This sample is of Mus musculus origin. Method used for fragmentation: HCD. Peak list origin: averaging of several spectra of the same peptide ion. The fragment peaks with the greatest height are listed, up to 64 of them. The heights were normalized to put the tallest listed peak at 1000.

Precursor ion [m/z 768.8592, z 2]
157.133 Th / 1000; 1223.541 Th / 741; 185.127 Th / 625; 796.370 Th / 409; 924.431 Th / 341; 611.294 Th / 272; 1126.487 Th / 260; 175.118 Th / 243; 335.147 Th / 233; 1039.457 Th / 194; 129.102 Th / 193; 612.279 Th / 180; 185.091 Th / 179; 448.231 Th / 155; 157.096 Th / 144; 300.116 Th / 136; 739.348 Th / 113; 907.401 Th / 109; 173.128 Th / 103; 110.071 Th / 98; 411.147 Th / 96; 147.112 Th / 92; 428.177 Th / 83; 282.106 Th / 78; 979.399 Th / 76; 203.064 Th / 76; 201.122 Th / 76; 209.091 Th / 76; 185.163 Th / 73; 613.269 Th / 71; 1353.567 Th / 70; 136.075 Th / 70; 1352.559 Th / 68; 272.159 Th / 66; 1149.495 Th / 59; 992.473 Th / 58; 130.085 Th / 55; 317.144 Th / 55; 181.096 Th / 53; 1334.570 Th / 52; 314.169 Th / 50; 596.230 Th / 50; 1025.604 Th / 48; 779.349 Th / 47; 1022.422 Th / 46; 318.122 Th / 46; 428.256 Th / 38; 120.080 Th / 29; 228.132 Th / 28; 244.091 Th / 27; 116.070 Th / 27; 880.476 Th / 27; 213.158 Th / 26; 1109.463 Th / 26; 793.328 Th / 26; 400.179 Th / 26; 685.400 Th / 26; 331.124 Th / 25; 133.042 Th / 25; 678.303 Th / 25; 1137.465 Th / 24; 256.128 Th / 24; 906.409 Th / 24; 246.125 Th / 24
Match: AIEPSDQGQYLC(+57.02)R (99%)
PTMs: carbamidomethylation on C12
Bond coverage: 11 of 12
Taxon: Mus musculus
Order taken from the database: A1-I2
Peak identities:
y1: 175.118
y2: 335.147
y3: 448.231
y4: 611.294
y5: 739.348
y6: 796.370
y7: 924.431
y8: 1039.457
y9: 1126.487
y10: 1223.541
y10++: 612.279
b2: 185.127
b3: 314.169
y2-NH3: 318.122
y6-NH3: 779.349
y7-NH3: 907.401
y8-NH3: 1022.422
y9-NH3: 1109.463
y11-H2O: 1334.570
a2: 157.133
internal-PS-CO: 157.096
internal-PS: 185.091
internal-SD: 203.064
internal-DQ: 244.091
internal-PSD-H2O: 282.106
internal-PSD: 300.116
internal-SDQ: 331.124
internal-PSDQ: 428.177
imm. C(cam): 133.042
imm. Y: 136.075